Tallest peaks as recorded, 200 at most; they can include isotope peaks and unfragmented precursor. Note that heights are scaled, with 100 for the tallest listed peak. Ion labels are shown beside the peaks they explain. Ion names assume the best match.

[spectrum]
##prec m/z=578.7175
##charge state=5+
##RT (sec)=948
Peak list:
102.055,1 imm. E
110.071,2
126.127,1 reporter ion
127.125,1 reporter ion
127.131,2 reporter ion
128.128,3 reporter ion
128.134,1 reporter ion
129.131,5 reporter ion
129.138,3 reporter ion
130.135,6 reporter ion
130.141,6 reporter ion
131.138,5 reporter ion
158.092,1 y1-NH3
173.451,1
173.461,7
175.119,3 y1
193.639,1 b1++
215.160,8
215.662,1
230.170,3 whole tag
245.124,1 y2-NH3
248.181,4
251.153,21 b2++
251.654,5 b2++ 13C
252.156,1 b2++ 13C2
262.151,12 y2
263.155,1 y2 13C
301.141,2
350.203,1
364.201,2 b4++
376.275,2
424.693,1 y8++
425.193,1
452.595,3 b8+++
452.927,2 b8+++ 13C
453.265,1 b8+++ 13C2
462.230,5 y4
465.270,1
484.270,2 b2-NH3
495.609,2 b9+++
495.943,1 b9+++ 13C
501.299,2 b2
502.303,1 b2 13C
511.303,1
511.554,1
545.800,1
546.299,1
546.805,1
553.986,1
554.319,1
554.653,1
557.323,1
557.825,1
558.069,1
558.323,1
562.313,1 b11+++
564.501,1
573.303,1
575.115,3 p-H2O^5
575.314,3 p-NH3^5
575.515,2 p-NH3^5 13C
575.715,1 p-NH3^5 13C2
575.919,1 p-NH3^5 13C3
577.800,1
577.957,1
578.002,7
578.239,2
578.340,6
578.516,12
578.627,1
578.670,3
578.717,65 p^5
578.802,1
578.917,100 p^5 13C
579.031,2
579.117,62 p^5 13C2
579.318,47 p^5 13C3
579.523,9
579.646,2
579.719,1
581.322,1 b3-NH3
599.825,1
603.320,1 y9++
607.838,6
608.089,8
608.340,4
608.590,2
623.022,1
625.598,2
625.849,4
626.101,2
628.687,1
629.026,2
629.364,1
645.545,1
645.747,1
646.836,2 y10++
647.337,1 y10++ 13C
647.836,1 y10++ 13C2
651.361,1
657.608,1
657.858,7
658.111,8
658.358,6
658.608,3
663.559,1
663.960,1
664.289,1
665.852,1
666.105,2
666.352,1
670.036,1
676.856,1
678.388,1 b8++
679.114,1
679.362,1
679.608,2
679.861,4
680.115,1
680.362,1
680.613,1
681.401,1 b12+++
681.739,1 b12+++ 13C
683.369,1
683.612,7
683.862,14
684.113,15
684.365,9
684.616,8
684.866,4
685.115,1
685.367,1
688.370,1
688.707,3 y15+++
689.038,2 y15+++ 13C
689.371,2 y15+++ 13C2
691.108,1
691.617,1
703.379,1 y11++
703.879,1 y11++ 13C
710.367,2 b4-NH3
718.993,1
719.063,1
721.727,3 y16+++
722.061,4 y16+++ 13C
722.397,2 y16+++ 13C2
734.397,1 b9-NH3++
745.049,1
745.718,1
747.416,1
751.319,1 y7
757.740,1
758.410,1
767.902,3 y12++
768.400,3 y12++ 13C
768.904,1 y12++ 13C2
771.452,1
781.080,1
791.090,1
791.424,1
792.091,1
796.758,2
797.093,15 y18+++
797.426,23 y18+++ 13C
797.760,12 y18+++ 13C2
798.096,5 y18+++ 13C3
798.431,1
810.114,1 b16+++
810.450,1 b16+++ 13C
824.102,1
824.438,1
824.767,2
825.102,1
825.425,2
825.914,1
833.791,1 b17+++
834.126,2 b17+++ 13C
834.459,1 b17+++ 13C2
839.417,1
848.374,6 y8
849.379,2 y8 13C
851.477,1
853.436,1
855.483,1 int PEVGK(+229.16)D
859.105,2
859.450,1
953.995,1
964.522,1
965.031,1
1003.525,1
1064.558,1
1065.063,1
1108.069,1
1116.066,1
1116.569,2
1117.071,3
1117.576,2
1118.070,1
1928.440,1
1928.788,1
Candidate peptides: {"(+229.16)-RDPEVGK(+229.16)DELSK(+229.16)PSSDAESR": "near certain, 99%"}
Mods: a TMT 6/10/11-plex tag on the N-terminus, a TMT 6/10/11-plex tag on K7 and a TMT 6/10/11-plex tag on K12
Precursor error: +2.2 ppm
Share of listed intensity explained: 64%
Bonds covered: 14 of 19
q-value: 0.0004
Source protein: Transforming acidic coiled-coil-containing protein 2 (TACC2, O95359)
Residues: 606-625
Organism: Homo sapiens
Neutral mass: 2888.551 Da
Residues the ladder does not order: P3-E4, G6-D8, S14-D16

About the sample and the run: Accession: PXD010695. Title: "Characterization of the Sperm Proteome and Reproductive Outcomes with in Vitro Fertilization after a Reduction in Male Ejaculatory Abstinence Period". The material is from Homo sapiens. Recorded for this sample: material: sperm from semen; clinical group: normal. Digest: trypsin. Instrument = Orbitrap Fusion; fragmentation = HCD.